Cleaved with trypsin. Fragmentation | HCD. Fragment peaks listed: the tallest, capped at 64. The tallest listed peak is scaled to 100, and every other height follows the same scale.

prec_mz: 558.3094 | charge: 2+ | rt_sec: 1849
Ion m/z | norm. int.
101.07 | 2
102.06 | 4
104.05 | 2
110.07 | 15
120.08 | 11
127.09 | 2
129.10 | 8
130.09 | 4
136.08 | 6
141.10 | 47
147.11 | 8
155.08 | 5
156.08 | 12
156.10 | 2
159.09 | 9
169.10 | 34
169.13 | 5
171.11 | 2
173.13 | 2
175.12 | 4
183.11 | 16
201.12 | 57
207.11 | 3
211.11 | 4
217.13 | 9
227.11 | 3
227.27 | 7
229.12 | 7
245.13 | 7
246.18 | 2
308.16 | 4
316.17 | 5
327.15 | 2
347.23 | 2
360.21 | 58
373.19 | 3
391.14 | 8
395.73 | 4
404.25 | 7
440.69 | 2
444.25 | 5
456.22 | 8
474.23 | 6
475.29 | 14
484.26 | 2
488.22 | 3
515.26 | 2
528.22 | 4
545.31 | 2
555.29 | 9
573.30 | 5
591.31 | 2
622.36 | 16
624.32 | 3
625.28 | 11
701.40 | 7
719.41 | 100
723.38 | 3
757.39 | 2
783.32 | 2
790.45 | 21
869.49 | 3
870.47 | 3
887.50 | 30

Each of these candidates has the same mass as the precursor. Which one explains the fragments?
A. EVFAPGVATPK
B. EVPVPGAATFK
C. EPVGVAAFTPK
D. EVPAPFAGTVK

Answer D: EVPAPFAGTVK. Matched b and y ions per candidate: 4 for A, 6 for B, 3 for C and 13 for D.

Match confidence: high
Peak labels:
102.06 a(1)
120.08 imm F
129.10 y(1)-H2O
130.09 y(1)-NH3
141.10 internal-PA-CO
147.11 y(1)
169.10 internal-PA
201.12 a(2)
211.11 b(2)-H2O
217.13 internal-PF-CO
229.12 b(2)
245.13 internal-PF
246.18 y(2)
308.16 b(3)-H2O
316.17 internal-APF
347.23 y(3)
360.21 y(7)^2
373.19 internal-PFAG
395.73 y(8)^2
404.25 y(4)
444.25 y(9)^2
474.23 internal-PFAGT
475.29 y(5)
484.26 internal-PAPFA
573.30 internal-PFAGTV
622.36 y(6)
701.40 y(7)-H2O
719.41 y(7)
790.45 y(8)
869.49 y(9)-H2O
870.47 y(9)-NH3
887.50 y(9)